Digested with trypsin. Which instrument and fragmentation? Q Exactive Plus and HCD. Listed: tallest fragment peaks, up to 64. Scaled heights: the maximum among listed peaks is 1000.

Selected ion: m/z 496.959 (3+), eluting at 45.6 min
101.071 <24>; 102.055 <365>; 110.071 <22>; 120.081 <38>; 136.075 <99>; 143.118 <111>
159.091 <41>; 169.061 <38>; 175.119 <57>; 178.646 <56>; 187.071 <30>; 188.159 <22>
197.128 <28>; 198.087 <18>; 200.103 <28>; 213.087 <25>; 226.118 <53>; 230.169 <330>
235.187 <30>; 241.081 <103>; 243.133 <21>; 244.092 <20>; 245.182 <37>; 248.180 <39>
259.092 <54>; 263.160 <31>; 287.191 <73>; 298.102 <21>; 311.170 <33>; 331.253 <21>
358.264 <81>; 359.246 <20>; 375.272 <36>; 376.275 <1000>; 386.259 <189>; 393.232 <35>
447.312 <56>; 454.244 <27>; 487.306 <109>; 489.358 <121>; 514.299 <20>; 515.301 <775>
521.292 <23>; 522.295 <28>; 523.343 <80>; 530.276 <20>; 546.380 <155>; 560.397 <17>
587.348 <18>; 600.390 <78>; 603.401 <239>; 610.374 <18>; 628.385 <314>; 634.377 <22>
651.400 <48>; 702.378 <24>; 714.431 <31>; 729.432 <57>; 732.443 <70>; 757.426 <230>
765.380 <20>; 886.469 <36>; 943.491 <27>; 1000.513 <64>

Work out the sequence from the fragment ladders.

Precursor (3+) at m/z 496.959: neutral mass 1487.855 Da.

From the C-terminus, the y series, with water plus one proton (19.018) as its origin:
y1 376.275: +357.257 = K(+229.16)
y2 489.358: +113.083 = L/I
y3 546.380: +57.022 = G
y4 603.401: +57.021 = G
y5 732.443: +129.042 = E
From: last y ion; to: whole peptide (MH+); difference: 756.42 = a gap (residues unknown)

Start at 1.007 (a proton) and follow the b series from the N-terminus:
b1 287.191: +286.184 = G with the terminal +229.16
b2 386.259: +99.068 = V
b3 515.301: +129.042 = E
b4 628.385: +113.084 = L/I
b5 757.426: +129.041 = E
b6 886.469: +129.043 = E
b7 943.491: +57.022 = G
b8 1000.513: +57.022 = G
What remains between the final b ion and the whole peptide (MH+, less water)? 470.34 = a gap, perhaps K(+229.16) + L/I

It matches (tmt)-GVEIEEGGIK(tmt), which is 1487.860 Da by calculation. Caveat: nothing in these steps tells L from I.

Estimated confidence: 0.99
Assigned peaks: 102.055 (imm. E); 169.061 (internal-EG-H2O); 187.071 (internal-EG); 230.169 (intact tag); 241.081 (internal-EE-H2O); 243.133 (internal-EI); 244.092 (internal-EGG); 245.182 (y2 2+); 259.092 (internal-EE); 287.191 (b1); 358.264 (a2); 359.246 (y1-NH3); 376.275 (y1); 386.259 (b2); 487.306 (a3); 489.358 (y2); 515.301 (b3); 546.380 (y3); 600.390 (a4); 603.401 (y4); 610.374 (b4-H2O); 628.385 (b4); 714.431 (y5-H2O); 729.432 (a5); 732.443 (y5); 757.426 (b5); 886.469 (b6); 943.491 (b7); 1000.513 (b8)